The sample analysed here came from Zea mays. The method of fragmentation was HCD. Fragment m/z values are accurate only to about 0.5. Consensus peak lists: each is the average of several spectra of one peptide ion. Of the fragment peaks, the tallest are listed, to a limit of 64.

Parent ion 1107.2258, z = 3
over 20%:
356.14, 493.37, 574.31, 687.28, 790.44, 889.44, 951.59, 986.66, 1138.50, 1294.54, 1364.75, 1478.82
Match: IVM[Oxidation]SQSLNLPEEANLWNLNDAYTIVATQR
P(correct): 45%
Close rivals: IVMSQSLNLPEEANLW[Oxidation]NLNDAYTIVATQR - 15%; something unlisted - 40%
Peak assignments for the leading candidate: y5 574.31 | y6 687.28 | b8 or y15++ 889.44 | y8 951.59 | y12 1364.75 | y13 1478.82